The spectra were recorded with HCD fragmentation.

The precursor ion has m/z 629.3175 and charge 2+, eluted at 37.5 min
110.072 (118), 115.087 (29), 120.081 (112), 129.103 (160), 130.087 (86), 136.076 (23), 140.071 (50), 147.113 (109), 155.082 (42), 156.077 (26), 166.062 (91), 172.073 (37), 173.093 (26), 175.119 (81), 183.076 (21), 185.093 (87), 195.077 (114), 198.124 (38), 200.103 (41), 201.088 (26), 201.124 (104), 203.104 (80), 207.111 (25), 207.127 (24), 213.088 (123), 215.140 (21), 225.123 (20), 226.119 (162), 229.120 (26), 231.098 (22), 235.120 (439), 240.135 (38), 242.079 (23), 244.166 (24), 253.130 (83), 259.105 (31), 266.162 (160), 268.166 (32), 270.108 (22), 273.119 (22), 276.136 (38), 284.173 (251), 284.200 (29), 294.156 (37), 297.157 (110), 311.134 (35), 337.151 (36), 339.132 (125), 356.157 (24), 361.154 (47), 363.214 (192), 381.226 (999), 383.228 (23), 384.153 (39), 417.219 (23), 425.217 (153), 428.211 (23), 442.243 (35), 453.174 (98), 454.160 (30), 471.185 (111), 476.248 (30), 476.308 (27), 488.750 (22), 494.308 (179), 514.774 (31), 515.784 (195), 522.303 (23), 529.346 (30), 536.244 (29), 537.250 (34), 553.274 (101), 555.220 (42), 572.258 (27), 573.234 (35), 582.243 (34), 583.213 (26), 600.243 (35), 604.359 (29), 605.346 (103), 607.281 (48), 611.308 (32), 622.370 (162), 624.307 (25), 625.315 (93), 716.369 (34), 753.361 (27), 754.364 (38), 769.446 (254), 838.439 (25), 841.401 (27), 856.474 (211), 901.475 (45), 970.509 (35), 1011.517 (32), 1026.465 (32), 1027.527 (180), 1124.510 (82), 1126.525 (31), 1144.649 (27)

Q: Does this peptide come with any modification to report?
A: No.

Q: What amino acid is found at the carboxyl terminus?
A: Lysine [K].

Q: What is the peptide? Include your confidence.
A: ETGNSFQLPHK
Conf.: 0.99

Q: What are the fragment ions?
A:
110.072  immonium H
120.081  immonium F
129.103  y1-H2O
130.087  y1-NH3
147.113  y1
172.073  int. GN
203.104  a2
213.088  b2-H2O
231.098  b2
235.120  int. PH
259.105  int. GNS
266.162  y2-H2O
270.108  b3-H2O
273.119  int. TGN
276.136  int. FQ
284.173  y2
363.214  y3-H2O
381.226  y3
384.153  b4-H2O
471.185  b5-H2O
494.308  y4
605.346  y5-NH3
622.370  y5
769.446  y6
856.474  y7
970.509  y8
1027.527  y9

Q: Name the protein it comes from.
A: Insulin-like peptide INSL5 (INSL5, Q9Y5Q6), residues 60 to 70.

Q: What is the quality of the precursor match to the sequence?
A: Using the theoretical m/z of 629.3148, one obtains an error of +4.4 ppm.

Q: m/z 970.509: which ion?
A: Assignment for m/z 970.509: y8, i.e. the last 8 residues (NSFQLPHK), charge 1+.

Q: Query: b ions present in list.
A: b2.